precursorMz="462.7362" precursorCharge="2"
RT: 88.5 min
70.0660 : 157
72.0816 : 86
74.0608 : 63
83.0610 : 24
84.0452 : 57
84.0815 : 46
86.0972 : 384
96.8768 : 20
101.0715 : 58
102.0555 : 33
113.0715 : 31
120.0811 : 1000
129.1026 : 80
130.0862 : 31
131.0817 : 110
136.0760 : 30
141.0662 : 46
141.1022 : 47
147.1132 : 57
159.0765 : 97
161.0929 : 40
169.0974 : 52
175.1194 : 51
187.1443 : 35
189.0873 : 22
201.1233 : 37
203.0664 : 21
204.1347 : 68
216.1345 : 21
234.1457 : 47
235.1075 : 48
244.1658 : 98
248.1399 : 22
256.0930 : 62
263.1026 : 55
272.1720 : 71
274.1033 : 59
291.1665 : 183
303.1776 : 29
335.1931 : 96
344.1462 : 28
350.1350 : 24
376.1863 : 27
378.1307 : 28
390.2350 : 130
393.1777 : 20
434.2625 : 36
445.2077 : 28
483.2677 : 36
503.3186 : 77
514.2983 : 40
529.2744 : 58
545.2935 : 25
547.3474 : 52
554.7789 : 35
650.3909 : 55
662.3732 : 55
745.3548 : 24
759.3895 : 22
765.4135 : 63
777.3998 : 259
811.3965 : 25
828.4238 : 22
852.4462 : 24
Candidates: {"FN[+0.9840]DLVTSK": "near certain, 99%"}
PTMs: deamidation on N2
Precursor mass error: -2.3 ppm
Share of listed intensity explained: 55%
Precursor neutral mass: 923.458 Da
Stretches of unproven order: none
Peak labels:
mz,ion
120.0811,imm F
86.0972,imm L/I
777.3998,y7
335.1931,y3
72.0816,imm V
129.1026,y1-H2O
74.0608,imm T
147.1132,y1
263.1026,b2
662.3732,y6
547.3474,y5
235.1075,a2
234.1457,y2
84.0815,imm K-NH3
161.0929,int. TS-CO
201.1233,int. VT
434.2625,y4
130.0862,y1-NH3
344.1462,int. N[+0.9840]DL
378.1307,b3
350.1350,a3
189.0873,int. TS
759.3895,y7-H2O
216.1345,y2-H2O

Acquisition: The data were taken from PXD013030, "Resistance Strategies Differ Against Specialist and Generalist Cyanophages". Sample details: organism: Synechococcus; treatment: cyanophage infection. Protein cleavage by trypsin. Instrument: Q Exactive; fragmentation: HCD.